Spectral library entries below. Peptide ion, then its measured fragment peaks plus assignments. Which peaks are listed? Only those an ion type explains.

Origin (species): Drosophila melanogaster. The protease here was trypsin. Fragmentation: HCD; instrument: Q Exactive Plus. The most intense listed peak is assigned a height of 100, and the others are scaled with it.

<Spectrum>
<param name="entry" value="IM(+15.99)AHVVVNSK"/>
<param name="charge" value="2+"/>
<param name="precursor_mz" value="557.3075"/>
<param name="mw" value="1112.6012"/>
<MZ>84.081 86.097 110.072 129.103 130.086 147.113 197.129 216.134 234.145 261.127 348.187 391.729 427.247 441.227 447.255 468.766 469.223 469.269 492.255 500.765 504.294 525.309 546.325 568.292 603.360 645.393 667.362 766.424 782.450 853.489</MZ>
<rel_int>55 66 28 64 17 44 7 15 37 17 18 16 11 7 10 7 8 8 8 28 6 100 17 14 6 23 7 9 13 32</rel_int>
<label>"imm(K-NH3)" "imm(L/I)" "imm(H)" "y1-H2O" "y1-NH3" "y1" "b2-CH4SO" "y2-H2O" "y2" "b2" "y3" "y7²⁺" "y8²⁺" "a4" "y4" "y9-CH4SO²⁺" "b4" "y9-CH4SO²⁺ iso1" "y9-NH3²⁺" "y9²⁺" "b5-CH4SO" "p-CH4SO²⁺" "y5" "b5" "b6-CH4SO" "y6" "b6" "b7" "y7" "y8"</label>
</Spectrum>
Conf.: very high

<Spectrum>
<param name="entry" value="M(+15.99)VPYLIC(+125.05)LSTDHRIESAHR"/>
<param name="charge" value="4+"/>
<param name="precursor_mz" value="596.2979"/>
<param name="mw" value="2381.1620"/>
<MZ>175.119 219.116 247.111 374.208 503.271 556.311 611.311 654.824 711.365 712.694 816.386 825.394 881.937 938.478 1020.008</MZ>
<rel_int>42 100 16 28 72 10 13 42 30 35 9 78 53 48 20</rel_int>
<label>"y1" "a2" "b2" "int(PYL)" "y8²⁺" "b5-CH4SO" "y10²⁺" "y11²⁺" "y12²⁺" "y17³⁺" "y13-H2O²⁺" "y13²⁺" "y14²⁺" "y15²⁺" "y16²⁺"</label>
</Spectrum>
Conf.: very high